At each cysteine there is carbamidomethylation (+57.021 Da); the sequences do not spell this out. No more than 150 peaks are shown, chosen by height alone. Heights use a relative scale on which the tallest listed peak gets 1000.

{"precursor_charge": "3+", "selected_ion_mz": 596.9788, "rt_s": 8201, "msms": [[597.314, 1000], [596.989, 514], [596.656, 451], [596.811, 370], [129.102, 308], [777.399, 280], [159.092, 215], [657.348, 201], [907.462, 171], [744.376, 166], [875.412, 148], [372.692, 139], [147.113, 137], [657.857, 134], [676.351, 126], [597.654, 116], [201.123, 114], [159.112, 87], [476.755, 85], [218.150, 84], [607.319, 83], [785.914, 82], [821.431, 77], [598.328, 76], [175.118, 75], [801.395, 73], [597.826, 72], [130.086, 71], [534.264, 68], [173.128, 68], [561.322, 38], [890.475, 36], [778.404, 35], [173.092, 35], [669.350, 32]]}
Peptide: KNTPVETELTDIETAK
Confidence: low
Other candidates: KNTPVETEITDIETAK (low)
Mass alone cannot separate the I and L versions.
Measured neutral mass: 1787.915 Da
Peak assignments, assuming the first:
129.102 y1-H2O
777.399 y7
147.113 y1
676.351 y6
201.123 y2-NH3
218.150 y2
130.086 y1-NH3
561.322 y5
890.475 y8
778.404 y7 isotope
669.350 b6

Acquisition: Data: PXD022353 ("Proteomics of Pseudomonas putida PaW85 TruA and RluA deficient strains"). The material is from Pseudomonas putida KT2440. Sample conditions: strain: PaW85 (KT2440 isogenic); material: whole cells; genotype: rluA deletion; medium: M9 glucose + casamino acids; time: mid-log phase. Digestion enzyme: trypsin. What were the spectra measured on? LTQ Orbitrap XL.